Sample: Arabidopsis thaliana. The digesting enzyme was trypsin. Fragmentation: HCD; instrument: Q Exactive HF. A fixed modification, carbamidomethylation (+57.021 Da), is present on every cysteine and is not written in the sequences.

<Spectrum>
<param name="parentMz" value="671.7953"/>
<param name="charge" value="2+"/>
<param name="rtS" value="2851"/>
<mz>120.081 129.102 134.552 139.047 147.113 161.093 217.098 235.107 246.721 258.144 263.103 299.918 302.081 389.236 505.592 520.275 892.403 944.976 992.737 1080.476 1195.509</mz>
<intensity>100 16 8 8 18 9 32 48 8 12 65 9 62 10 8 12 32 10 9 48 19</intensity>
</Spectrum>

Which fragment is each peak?
y1: 147.113
y3: 389.236
y4: 520.275
y7: 892.403
y9: 1080.476
y10: 1195.509
b2: 263.103
y1-H2O: 129.102
y2-H2O: 258.144
a2: 235.107
F immonium: 120.081

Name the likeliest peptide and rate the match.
{"FDSTNEEMIEK": "99%"}

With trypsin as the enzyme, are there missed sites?
Count: 0.

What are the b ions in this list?
b2.

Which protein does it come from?
(thale cress) hypothetical protein (AT9943_LOCUS16657, A0A7G2F0V1), residues 420 to 430; the same sequence is also encoded elsewhere (other genes: 5).

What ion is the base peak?
It is F immonium at m/z 120.081: the immonium ion of phenylalanine.